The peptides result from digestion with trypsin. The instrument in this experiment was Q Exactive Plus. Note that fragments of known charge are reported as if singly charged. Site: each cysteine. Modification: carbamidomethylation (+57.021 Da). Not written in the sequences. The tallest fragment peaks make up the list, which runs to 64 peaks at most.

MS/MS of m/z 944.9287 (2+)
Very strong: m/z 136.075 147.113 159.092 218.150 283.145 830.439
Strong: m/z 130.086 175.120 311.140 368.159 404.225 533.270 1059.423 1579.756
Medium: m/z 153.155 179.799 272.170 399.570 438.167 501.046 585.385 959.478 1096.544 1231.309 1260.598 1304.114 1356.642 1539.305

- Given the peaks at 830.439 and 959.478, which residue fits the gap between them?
  A difference of 129.039 is observed; it matches glutamate (E), residue mass 129.043.

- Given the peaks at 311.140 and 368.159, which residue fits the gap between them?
  Gap 57.019: glycine (G), residue mass 57.021.

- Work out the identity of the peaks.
  y1 +K 147.11; y2 +A 218.15; y3 +W 404.23; y4 +E 533.27; y7 +PSI 830.44; y8 +E 959.48; y9 +H 1096.54; b2 +FY 311.14; b3 +G 368.16; b8 1059.42; y1-NH3 130.09; y11-H2O 1356.64; a2 283.15; imm(Y) 136.08; imm(W) 159.09

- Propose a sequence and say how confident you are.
  1) FYGFDYHEPSIEWAK [99%]

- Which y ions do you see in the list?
  y1, y2, y3, y4, y7, y8 and y9.

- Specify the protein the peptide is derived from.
  Methyltransferase type 12 (NVIE_014430, A0A060HGC8), residues 200 to 214.